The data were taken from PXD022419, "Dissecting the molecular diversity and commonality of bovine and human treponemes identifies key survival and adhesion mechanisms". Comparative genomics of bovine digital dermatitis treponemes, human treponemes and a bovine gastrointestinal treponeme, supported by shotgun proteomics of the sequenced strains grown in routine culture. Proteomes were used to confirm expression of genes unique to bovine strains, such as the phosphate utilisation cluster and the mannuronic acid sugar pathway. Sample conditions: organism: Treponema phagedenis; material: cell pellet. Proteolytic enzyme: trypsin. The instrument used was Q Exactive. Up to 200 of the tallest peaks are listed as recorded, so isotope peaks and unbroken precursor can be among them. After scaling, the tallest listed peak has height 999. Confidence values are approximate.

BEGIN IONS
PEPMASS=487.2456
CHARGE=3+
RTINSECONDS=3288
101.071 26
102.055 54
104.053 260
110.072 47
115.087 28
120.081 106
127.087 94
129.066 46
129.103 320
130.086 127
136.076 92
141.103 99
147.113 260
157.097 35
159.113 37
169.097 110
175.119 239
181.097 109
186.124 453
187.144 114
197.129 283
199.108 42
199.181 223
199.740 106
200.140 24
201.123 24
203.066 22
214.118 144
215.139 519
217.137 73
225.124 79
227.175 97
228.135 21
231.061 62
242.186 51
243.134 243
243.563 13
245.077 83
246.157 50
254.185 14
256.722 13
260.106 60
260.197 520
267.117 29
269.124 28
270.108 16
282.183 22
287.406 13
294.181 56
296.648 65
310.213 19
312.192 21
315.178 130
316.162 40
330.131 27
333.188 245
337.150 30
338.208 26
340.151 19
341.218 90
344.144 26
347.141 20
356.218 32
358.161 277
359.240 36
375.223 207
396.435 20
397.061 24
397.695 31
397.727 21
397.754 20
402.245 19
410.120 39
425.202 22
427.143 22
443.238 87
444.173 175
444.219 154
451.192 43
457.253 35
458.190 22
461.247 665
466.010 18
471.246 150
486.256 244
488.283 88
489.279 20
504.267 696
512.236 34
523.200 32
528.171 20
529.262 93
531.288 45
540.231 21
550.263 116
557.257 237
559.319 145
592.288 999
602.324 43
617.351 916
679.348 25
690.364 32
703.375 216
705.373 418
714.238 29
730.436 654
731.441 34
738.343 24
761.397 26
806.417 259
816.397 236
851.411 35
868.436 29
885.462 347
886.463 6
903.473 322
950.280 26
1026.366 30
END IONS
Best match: NVDDLPTLMQSAR
Assignment confidence: 99%
Mods: none | Elemental formula: C60H102N18O22S | Explained intensity: 38% | Bond coverage: 10 of 12 | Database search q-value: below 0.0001 | Precursor neutral mass: 1458.715 Da | Order taken from the database: N1-V2
Fragment matches: 175.119 is y1, 246.157 is y2, 333.188 is y3, 461.247 is y4, 592.288 is y5, 296.648 is y5²⁺, 705.373 is y6, 806.417 is y7, 903.473 is y8, 214.118 is b2, 444.173 is b4, 557.257 is b5, 868.436 is b8, 315.178 is y3-H2O, 316.162 is y3-NH3, 443.238 is y4-H2O, 444.219 is y4-NH3, 885.462 is y8-H2O, 427.143 is b4-NH3, 540.231 is b5-NH3, 851.411 is b8-NH3, 186.124 is a2, 529.262 is a5, 294.181 is int LPT-H2O, 312.192 is int LPT, 330.131 is int VDD, 344.144 is int DDL, 347.141 is int MQS, 101.071 is imm. Q, 104.053 is imm. M, 886.463 is y8-H2O 13C
Apparently also in the isolation window: ELLIEDLK (2+), giving 147.113 is y1, 243.134 is b2, 260.197 is y2, 356.218 is b3, 375.223 is y3, 504.267 is y4, 617.351 is y5, 730.436 is y6